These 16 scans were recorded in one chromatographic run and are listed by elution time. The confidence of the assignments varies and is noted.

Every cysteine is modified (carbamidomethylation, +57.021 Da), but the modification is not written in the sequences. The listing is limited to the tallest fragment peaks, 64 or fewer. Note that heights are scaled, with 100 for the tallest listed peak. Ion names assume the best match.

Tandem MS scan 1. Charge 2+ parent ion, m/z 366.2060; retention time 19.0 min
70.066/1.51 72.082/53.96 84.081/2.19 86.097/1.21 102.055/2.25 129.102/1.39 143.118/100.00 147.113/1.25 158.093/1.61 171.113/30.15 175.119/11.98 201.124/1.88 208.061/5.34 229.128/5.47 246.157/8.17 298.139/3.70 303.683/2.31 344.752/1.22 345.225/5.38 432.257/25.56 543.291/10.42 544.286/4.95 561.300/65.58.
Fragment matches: 175.12 y1 | 246.16 y2 | 345.23 y3 | 432.26 y4 | 561.30 y5 | 171.11 b2 | 158.09 y1-NH3 | 229.13 y2-NH3 | 543.29 y5-H2O | 143.12 a2 | 72.08 imm(V) | 102.06 imm(E)
Interpretation: AVESVAR
Confidence: very likely, 90%

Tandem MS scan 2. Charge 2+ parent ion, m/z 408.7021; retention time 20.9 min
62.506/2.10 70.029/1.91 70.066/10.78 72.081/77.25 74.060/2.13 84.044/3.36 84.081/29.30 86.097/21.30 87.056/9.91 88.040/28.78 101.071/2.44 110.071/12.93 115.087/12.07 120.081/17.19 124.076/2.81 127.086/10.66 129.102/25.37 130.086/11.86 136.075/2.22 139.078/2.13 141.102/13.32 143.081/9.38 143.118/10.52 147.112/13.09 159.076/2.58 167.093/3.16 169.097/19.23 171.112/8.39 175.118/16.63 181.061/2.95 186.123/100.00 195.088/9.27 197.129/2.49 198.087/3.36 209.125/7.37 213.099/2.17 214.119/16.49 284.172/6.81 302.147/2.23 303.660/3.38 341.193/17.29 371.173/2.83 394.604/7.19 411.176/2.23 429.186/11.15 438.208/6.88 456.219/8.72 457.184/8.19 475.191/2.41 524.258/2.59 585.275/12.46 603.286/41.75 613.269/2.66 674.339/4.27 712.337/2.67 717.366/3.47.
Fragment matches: 147.11 y1 | 284.17 y2 | 341.19 y3 | 456.22 y4 | 603.29 y5 | 302.15 y5(2+) | 214.12 b2 | 129.10 y1-H2O | 130.09 y1-NH3 | 438.21 y4-H2O | 585.28 y5-H2O | 87.06 a1 | 186.12 a2 | 167.09 int GH-CO | 195.09 int GH | 457.18 int FDGH | 72.08 imm(V) | 84.08 imm(K-NH3) | 88.04 imm(D) | 110.07 imm(H) | 120.08 imm(F)
Interpretation: NVFDGHK
Confidence: very likely, 90%
Source protein: Uncharacterized protein (WJ35_21705, A0A1B4LKH5) | Residues: 20-26

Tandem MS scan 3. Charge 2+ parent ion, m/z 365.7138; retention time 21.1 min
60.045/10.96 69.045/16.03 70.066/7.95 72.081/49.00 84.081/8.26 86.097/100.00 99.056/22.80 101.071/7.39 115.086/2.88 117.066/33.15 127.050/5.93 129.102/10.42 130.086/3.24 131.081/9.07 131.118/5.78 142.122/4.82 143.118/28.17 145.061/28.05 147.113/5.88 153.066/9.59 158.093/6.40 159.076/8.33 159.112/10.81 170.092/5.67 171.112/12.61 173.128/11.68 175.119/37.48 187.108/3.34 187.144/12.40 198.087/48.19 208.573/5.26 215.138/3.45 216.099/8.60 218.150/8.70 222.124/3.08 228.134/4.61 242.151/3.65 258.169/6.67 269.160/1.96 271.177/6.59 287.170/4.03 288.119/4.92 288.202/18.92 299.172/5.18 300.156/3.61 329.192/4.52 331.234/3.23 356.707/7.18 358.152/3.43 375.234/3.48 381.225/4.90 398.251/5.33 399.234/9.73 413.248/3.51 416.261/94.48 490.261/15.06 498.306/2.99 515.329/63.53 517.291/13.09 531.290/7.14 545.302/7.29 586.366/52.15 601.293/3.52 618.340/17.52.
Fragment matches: 175.12 y1 | 288.20 y2 | 416.26 y3 | 515.33 y4 | 258.17 y4(2+) | 586.37 y5 | 145.06 b2 | 216.10 b3 | 158.09 y1-NH3 | 271.18 y2-NH3 | 398.25 y3-H2O | 399.23 y3-NH3 | 498.31 y4-NH3 | 127.05 b2-H2O | 198.09 b3-H2O | 117.07 a2 | 356.71 precursor-H2O(2+) | 131.08 int SA-CO | 143.12 int AV-CO | 159.08 int SA | 171.11 int AV | 228.13 int VQ | 242.15 int QI | 299.17 int AVQ | 60.05 imm(S) | 72.08 imm(V) | 86.10 imm(L/I) | 101.07 imm(Q)
Interpretation: GSAVQIR
Confidence: very likely, 85%
Could also be: other (long shot, 15%)

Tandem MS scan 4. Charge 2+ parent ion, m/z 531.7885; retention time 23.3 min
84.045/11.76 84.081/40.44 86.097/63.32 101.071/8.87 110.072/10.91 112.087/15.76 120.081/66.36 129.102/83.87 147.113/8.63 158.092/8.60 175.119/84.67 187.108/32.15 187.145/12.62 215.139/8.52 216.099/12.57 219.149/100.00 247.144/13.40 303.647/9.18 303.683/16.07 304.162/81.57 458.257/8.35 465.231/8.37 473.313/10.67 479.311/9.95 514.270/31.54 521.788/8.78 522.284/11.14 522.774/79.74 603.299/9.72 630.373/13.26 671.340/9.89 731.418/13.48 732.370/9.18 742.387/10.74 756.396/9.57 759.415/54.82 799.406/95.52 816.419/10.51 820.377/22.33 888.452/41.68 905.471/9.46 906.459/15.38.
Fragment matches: 175.12 y1 | 816.42 y7 | 458.26 y8(2+) | 247.14 b2 | 304.16 b3 | 759.42 b7 | 888.45 b8 | 158.09 y1-NH3 | 799.41 y7-NH3 | 742.39 b7-NH3 | 219.15 a2 | 731.42 a7 | 522.77 precursor-H2O(2+) | 84.05 imm(E-H2O) | 86.10 imm(L/I) | 112.09 imm(R-NH3) | 120.08 imm(F)
Interpretation: FVGLADRER
Confidence: long shot, 30%
Could also be: FVGLARDER (long shot, 5%); other (likely, 65%)

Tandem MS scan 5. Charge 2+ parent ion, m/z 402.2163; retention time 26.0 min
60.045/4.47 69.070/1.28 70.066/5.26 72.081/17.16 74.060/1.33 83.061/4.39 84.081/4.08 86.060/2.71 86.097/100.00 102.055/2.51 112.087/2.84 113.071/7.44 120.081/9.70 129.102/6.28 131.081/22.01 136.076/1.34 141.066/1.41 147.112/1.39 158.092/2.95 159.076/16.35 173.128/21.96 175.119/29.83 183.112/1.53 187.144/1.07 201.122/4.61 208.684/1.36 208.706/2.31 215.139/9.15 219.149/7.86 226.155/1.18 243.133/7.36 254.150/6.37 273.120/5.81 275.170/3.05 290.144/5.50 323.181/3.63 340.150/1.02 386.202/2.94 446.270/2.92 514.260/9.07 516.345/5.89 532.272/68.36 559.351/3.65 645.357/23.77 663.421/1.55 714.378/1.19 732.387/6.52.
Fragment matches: 175.12 y1 | 290.14 y2 | 532.27 y4 | 645.36 y5 | 323.18 y5(2+) | 732.39 y6 | 159.08 b2 | 158.09 y1-NH3 | 273.12 y2-NH3 | 386.20 y3-NH3 | 514.26 y4-H2O | 714.38 y6-H2O | 141.07 b2-H2O | 254.15 b3-H2O | 131.08 a2 | 173.13 int SI-CO | 183.11 int SI-H2O | 201.12 int SI | 215.14 int IE-CO | 243.13 int IE | 60.05 imm(S) | 86.10 imm(L/I) | 102.06 imm(E) | 112.09 imm(R-NH3)
Interpretation: ASIELDR
Confidence: very likely, 90%
Source protein: Large ribosomal subunit protein bL20 (rplT, A0A081VDL1) | Residues: 86-92

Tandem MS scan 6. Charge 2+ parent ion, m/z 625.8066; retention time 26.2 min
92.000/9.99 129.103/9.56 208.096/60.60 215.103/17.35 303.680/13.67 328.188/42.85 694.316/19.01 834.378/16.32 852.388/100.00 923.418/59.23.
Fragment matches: no ion series assigned
Interpretation: no peptide assigned

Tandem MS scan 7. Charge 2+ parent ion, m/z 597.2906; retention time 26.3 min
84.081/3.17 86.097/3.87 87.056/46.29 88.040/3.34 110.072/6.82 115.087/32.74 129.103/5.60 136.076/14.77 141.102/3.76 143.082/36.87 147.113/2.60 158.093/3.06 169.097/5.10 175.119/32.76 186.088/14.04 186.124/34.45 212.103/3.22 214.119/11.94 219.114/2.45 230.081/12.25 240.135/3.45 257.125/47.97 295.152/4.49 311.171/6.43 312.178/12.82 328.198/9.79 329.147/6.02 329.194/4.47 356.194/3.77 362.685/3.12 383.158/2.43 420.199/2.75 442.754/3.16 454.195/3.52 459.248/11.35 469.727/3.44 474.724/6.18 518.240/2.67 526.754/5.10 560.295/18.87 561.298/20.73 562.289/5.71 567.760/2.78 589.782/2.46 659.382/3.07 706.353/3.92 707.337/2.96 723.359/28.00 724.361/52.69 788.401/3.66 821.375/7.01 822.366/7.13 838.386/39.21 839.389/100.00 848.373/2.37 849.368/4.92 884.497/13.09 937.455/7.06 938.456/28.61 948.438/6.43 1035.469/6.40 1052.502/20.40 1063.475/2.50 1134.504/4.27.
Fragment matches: no ion series assigned
Interpretation: unassigned

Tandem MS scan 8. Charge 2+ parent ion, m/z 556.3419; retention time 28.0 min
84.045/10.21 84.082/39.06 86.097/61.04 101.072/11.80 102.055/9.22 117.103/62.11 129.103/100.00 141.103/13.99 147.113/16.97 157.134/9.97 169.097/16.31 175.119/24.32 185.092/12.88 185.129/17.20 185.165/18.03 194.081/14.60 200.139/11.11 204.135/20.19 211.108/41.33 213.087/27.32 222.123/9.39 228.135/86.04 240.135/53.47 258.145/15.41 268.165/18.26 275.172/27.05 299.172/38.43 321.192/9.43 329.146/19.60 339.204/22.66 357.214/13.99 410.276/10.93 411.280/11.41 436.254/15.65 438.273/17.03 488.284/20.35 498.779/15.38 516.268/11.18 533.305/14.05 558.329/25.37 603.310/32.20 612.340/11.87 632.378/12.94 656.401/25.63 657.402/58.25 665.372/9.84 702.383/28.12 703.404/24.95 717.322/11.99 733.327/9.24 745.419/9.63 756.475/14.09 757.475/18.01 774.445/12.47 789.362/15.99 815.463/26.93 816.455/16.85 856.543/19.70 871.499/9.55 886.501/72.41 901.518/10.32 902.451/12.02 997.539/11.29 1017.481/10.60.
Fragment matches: no ion series assigned
Interpretation: not identified

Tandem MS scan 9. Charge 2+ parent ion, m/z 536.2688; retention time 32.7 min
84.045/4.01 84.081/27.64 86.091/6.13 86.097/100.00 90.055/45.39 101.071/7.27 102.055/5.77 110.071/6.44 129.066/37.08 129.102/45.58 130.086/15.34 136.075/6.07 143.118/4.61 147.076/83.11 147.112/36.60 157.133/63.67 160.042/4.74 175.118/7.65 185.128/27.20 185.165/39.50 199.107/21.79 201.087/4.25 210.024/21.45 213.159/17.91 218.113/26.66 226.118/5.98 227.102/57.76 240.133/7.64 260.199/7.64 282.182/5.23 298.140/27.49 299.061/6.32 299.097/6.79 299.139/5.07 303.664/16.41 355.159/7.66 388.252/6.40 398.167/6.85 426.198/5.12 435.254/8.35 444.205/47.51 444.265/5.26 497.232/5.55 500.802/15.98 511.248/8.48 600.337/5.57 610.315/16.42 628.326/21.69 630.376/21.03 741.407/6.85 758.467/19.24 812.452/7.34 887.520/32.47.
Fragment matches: 90.06 y1 | 147.08 y2 | 218.11 y3 | 444.21 y5 | 213.16 b2 | 628.33 b7 | 129.07 y2-H2O | 426.20 y5-H2O | 511.25 b6-H2O | 610.32 b7-H2O | 185.17 a2 | 600.34 a7 | 298.14 int PEA | 355.16 int PEAG | 84.05 imm(E-H2O) | 86.10 imm(L/I) | 102.06 imm(E)
Interpretation: LVGDGSVPEAGA
Confidence: very likely, 85%
Could also be: other (long shot, 15%)

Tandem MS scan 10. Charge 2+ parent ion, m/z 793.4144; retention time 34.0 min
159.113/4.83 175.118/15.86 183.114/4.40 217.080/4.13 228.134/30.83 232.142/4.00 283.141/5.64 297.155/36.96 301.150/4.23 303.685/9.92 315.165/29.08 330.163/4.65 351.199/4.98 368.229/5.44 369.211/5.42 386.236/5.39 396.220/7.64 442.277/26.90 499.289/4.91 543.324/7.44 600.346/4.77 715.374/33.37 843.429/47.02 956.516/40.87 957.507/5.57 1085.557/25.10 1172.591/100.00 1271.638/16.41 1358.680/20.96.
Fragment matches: 175.12 y1 | 232.14 y2 | 957.51 y8 | 1271.64 y11 | 1358.68 y12 | 228.13 b2 | 315.17 b3 | 297.16 b3-H2O
Interpretation: QVSSARDFVQHVGR
Confidence: likely, 65%
Could also be: other (long shot, 35%)

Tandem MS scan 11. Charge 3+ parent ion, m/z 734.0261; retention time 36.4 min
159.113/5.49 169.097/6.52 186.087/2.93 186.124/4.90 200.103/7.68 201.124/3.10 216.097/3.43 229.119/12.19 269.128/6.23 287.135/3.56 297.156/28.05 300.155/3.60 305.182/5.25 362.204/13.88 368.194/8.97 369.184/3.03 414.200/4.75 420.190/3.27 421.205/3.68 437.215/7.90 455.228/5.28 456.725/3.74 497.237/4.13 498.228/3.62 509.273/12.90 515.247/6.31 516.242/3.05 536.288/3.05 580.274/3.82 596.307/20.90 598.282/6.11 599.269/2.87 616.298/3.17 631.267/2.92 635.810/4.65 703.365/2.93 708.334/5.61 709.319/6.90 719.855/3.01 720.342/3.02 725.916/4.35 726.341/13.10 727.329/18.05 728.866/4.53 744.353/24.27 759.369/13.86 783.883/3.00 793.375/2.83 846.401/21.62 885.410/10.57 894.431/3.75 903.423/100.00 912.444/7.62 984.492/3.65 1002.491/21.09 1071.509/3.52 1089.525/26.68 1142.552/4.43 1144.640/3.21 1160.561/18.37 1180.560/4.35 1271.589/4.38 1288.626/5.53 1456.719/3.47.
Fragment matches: no ion series assigned
Interpretation: unassigned

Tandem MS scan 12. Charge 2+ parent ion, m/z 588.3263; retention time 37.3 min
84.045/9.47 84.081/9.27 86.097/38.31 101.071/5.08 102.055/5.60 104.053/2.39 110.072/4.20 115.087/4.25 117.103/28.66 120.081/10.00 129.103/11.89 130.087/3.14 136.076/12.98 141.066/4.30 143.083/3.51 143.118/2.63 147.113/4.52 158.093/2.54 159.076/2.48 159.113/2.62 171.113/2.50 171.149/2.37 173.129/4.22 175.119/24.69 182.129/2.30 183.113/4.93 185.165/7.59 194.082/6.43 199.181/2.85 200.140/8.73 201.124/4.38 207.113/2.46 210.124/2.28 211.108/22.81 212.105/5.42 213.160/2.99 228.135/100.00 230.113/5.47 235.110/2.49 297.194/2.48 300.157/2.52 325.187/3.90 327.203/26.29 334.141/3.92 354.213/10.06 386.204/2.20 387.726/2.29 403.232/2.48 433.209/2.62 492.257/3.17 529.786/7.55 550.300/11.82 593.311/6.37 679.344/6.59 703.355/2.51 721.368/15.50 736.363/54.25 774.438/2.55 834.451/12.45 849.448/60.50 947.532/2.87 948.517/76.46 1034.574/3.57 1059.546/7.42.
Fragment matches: no ion series assigned
Interpretation: no confident match

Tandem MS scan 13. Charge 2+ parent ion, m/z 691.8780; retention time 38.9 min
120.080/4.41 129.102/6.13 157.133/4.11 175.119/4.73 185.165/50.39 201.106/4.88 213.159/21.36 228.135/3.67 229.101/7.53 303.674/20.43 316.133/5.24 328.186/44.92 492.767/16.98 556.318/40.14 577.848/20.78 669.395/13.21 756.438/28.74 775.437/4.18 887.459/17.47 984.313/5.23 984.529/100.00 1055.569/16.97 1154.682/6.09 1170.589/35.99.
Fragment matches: 175.12 y1 | 984.53 y8 | 492.77 y8(2+) | 1055.57 y9 | 1170.59 y10 | 213.16 b2 | 328.19 b3 | 185.17 a2
Interpretation: VLDALHAYPLDR
Confidence: likely, 70%
Could also be: other (long shot, 30%)

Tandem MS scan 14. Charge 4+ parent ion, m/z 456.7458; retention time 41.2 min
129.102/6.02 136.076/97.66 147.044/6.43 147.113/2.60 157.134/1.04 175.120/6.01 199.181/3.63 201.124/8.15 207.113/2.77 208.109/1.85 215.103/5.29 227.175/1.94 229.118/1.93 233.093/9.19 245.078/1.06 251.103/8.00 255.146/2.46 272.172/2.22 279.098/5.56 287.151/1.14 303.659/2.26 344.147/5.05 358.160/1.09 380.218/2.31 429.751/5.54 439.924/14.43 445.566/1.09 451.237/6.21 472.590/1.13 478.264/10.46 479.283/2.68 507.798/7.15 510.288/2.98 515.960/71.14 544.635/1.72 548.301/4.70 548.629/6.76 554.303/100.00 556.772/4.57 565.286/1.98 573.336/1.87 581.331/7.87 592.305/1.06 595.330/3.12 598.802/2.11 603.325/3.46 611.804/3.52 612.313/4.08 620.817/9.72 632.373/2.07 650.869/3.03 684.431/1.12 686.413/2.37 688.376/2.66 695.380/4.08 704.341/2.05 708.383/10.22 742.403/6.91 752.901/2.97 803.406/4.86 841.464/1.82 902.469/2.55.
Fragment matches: 175.12 y1 | 272.17 y2 | 380.22 y6(2+) | 429.75 y7(2+) | 479.28 y8(2+) | 507.80 y9(2+) | 581.33 y10(2+) | 439.92 y11(3+) | 478.26 y12(3+) | 515.96 y13(3+) | 554.30 y14(3+) | 279.10 b2 | 255.15 y2-NH3 | 595.33 y5-NH3 | 742.40 y6-NH3 | 841.46 y7-NH3 | 650.87 y11-NH3(2+) | 708.38 y12-NH3(2+) | 251.10 a2 | 201.12 int DL-CO | 229.12 int DL | 344.15 int DLD | 136.08 imm(Y)
Interpretation: YDLDRFGVVFRPSPR
Confidence: near certain, 98%

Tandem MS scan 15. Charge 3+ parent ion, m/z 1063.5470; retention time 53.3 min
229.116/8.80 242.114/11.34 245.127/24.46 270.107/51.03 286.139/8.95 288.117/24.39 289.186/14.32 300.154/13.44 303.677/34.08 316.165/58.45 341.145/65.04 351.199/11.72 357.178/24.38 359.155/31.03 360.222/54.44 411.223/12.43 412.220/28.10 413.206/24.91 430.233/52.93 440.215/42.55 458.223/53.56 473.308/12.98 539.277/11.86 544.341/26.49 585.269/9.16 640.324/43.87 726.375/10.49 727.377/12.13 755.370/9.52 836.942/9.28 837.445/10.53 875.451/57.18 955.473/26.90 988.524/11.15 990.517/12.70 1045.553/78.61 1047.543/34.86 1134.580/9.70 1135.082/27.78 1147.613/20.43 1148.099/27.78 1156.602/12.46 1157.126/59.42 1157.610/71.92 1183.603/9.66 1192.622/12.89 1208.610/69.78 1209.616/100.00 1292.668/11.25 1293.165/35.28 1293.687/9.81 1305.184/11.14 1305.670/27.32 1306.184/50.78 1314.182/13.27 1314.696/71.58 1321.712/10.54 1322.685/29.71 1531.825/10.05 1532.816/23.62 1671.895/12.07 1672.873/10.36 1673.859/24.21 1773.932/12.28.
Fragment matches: no ion series assigned
Interpretation: no confident match

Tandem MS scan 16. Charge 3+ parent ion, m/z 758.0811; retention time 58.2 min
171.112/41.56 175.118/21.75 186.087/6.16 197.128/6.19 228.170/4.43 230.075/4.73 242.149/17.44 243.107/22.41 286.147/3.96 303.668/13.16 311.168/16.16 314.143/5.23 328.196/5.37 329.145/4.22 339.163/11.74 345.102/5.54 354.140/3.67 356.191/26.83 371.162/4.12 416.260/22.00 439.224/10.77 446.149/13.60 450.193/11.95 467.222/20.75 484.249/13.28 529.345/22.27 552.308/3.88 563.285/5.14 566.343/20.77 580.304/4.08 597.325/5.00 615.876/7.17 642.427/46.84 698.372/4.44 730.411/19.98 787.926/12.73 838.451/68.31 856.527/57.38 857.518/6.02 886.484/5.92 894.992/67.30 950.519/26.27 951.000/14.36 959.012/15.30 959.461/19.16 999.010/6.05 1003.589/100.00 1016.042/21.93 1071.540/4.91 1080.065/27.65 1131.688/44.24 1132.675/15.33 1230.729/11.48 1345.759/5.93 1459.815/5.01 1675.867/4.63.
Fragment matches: no ion series assigned
Interpretation: none found

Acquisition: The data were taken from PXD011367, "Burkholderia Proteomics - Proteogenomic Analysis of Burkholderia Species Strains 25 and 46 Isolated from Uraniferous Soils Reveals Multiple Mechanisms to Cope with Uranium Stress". The biological source of the sample is Burkholderia sp. H5.7(2011). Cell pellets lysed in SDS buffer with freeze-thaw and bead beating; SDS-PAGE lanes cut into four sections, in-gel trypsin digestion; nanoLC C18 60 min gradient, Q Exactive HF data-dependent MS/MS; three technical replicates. Sample details: strain: SRS-46; genome: SAMN08567954; material: cells; treatment: untreated (no uranium); dose: 0 µM uranium; time: 1 day; medium: 4 M medium with 0.04% yeast extract. The proteins had been digested by trypsin.